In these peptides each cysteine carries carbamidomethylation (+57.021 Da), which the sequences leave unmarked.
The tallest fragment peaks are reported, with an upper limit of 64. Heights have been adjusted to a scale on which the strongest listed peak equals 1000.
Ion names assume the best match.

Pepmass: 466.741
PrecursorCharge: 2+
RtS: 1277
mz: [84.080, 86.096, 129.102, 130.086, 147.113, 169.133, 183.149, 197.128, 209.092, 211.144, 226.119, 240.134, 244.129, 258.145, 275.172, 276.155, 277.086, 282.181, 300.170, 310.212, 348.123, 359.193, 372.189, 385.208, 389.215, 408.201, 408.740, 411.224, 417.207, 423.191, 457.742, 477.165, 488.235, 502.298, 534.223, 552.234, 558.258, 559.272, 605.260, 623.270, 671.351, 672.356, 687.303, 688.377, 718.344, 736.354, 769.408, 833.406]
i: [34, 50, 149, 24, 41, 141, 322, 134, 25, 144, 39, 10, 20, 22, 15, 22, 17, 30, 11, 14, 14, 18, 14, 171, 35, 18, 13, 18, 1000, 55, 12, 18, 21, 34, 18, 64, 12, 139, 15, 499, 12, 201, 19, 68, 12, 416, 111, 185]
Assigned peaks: 147.113 is y1 +K, 276.155 is y2 +E, 423.191 is y3 +M(ox), 552.234 is y4 +E, 623.270 is y5 +A, 736.354 is y6 +L, 833.406 is y7 +P, 417.207 is y7++, 197.128 is b2 +VP, 310.212 is b3 +L, 129.102 is y1-H2O, 130.086 is y1-NH3, 258.145 is y2-H2O, 359.193 is y3-CH4SO, 488.235 is y4-CH4SO, 534.223 is y4-H2O, 559.272 is y5-CH4SO, 605.260 is y5-H2O, 672.356 is y6-CH4SO, 718.344 is y6-H2O, 769.408 is y7-CH4SO, 385.208 is y7-CH4SO++, 408.201 is y7-H2O++, 169.133 is a2, 183.149 is int. PL-CO, 211.144 is int. PL, 277.086 is int. EM(ox), 282.181 is int. PLA, 348.123 is int. AEM(ox), 411.224 is int. PLAE, 477.165 is int. AEM(ox)E, 558.258 is int. PLAEM(ox), 687.303 is int. PLAEM(ox)E, 84.080 is K-NH3 immonium, 86.096 is L/I immonium
Top hit: VPLAEM(ox)EK
Est. probability: 99%
Modifications: oxidation on M6 | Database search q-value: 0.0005 | Neutral mass: 931.467 Da | Termini: one end was not made by the enzyme | Stretches of unproven order: none

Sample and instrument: The sample was taken from Prevotella intermedia ATCC 25611 = DSM 20706. The sample: strain: ATCC 25611. Enzyme used for proteolysis: trypsin. Acquisition was done on Orbitrap Fusion Lumos.